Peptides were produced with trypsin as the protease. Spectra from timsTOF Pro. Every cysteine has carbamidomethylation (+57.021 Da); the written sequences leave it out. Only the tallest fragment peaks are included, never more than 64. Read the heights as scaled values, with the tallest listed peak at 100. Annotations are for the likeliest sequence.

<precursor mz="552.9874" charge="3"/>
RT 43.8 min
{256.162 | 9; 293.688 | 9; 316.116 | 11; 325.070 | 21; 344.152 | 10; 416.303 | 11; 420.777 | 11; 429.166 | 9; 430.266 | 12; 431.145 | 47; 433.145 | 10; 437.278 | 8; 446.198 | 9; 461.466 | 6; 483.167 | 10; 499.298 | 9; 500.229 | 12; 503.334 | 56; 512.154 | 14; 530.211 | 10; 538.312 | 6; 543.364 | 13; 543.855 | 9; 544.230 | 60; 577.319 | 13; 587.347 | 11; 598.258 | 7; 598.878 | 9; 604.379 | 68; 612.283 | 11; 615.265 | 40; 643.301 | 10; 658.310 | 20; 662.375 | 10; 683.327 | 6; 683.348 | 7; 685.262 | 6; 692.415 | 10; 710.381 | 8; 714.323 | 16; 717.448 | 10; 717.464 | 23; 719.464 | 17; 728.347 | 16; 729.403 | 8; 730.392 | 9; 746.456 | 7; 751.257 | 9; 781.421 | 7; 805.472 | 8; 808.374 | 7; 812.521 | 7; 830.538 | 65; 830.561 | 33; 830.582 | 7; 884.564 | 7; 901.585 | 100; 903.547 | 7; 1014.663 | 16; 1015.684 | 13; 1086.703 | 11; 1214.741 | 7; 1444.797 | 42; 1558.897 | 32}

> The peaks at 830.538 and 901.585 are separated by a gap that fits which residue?
The spacing of 71.047 matches alanine (A), whose residue mass is 71.037.

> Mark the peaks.
y3 416.30
y4 503.33
y5 604.38
y6 717.46
y7 830.54
y8 901.59
y9 1014.66
y10^2 543.36
y11 1214.74
y13 1444.80
b6 643.30
y5-NH3 587.35
y5-H2O^2 293.69
y7-H2O 812.52
y8-NH3 884.56
y11-H2O^2 598.88
int(DEA) 316.12
int(TSLK) 430.27
int(DDEA) 431.15

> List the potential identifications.
1. VIDDEALALLTSLKR, probability 99%

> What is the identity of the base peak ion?
The m/z 901.585 peak is y8, meaning the last 8 residues (ALLTSLKR), charge 1+.